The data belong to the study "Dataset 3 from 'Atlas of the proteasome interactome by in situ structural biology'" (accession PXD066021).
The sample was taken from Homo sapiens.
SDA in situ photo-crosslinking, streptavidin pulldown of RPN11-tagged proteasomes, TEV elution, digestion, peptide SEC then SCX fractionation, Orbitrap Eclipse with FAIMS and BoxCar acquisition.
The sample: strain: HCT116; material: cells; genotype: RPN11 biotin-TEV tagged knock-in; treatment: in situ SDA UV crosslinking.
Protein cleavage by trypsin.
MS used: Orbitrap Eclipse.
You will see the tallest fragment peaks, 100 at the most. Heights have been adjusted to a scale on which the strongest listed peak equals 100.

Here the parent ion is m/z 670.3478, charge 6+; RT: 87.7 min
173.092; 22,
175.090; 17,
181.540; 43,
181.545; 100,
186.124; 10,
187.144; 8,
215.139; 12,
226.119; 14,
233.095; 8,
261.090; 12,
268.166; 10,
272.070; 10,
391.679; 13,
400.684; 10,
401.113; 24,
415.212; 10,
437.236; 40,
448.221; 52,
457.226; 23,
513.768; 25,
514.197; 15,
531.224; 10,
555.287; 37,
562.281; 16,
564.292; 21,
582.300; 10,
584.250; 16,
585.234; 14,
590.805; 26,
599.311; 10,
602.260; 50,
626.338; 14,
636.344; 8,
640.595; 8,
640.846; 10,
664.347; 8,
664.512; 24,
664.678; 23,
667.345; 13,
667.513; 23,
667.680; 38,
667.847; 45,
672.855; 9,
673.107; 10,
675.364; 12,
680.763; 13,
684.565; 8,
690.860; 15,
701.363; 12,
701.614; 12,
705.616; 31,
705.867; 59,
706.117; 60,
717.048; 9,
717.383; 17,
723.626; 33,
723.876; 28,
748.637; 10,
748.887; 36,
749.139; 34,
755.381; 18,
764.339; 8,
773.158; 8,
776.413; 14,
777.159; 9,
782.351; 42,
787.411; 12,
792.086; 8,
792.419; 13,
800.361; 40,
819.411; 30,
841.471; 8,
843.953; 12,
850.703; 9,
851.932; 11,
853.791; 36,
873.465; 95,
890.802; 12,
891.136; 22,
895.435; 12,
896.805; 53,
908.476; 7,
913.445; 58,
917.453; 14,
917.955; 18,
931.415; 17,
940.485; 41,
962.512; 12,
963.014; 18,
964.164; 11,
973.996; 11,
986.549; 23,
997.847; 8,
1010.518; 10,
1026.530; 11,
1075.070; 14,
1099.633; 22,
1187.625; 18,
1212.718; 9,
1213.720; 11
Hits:
1. QC(cam)ELAPTLLTAMEGKPQPQQDSLMHLLIPTLFHMK	secure
Calculated monoisotopic mass: 4016.0396 Da
Precursor mass error: +0.9 ppm
From protein: Proteasome adapter and scaffold protein ECM29 (ECPAS, Q5VYK3)
Position in protein: 115-149
Species: Homo sapiens
Measured neutral mass: 4016.043 Da
Marked peaks:
ion	m/z
b2-NH3	272.070
b3-NH3	401.113
y3	415.212
y7²⁺	437.236
b4-NH3	514.197
b4	531.224
y4	562.281
b5-H2O	584.250
b5-NH3	585.234
b5	602.260
parent-H2O⁶⁺	667.345
parent-NH3⁶⁺	667.513
parent-NH3⁶⁺+i	667.680
parent-NH3⁶⁺+2i	667.847
y5	675.364
y18³⁺	717.048
y18³⁺+i	717.383
y6	776.413
b7-H2O	782.351
y20³⁺	792.086
y20³⁺+i	792.419
b7	800.361
y22³⁺	853.791
y7	873.465
b8-H2O	895.435
y23³⁺	896.805
b8	913.445
y24³⁺	940.485
y16²⁺	962.512
y16²⁺+i	963.014
y25³⁺	964.164
y8	986.549
y26³⁺	997.847
b9	1026.530
y18²⁺	1075.070
y9	1099.633
y20²⁺	1187.625
y10	1212.718
y10+i	1213.720